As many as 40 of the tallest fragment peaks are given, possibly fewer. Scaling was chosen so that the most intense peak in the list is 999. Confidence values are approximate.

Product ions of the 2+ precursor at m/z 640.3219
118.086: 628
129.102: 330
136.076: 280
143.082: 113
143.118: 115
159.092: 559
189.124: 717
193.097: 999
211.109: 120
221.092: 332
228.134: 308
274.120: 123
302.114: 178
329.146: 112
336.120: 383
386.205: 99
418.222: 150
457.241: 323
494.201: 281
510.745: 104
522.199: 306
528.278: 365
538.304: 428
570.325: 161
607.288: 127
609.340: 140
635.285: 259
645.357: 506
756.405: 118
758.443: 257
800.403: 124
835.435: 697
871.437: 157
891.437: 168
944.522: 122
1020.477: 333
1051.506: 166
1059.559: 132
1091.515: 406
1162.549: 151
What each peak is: [(118.086, "y1 +V"), (189.124, "y2 +A"), (645.357, "y6"), (758.443, "y7 +I"), (944.522, "y8 +W"), (221.092, "b2 +GY"), (336.120, "b3 +D"), (522.199, "b4 +W"), (635.285, "b5 +I"), (891.437, "b7 +KQ"), (1020.477, "b8 +E"), (510.745, "b8++"), (1091.515, "b9 +A"), (1162.549, "b10 +A"), (193.097, "a2"), (494.201, "a4"), (607.288, "a5"), (143.082, "internal AA"), (274.120, "internal DW-CO"), (302.114, "internal DW"), (329.146, "internal QEA"), (386.205, "internal KQE"), (457.241, "internal KQEA"), (136.076, "Imm-Y"), (159.092, "Imm-W")]
Ranking: {"GYDWIKQEAAV": "high"}
Molecular formula: C59H86N14O18; Explained intensity: 69%; Bond coverage: 8 of 10; Protein match: FeS assembly ATPase SufC (Celly_1514, F0R9K6); Position in protein: 240-250; Precursor neutral mass: 1278.629 Da

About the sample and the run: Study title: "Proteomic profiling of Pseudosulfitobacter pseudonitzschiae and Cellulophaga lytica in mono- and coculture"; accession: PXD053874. The study's record names Cellulophaga lytica and Pseudosulfitobacter pseudonitzschiae. Sample details: material: cells from agar colonies; medium: RMAR agar (1.2% agar). The peptides result from digestion with trypsin. The instrument in this experiment was Orbitrap Exploris 480; ions were fragmented by HCD.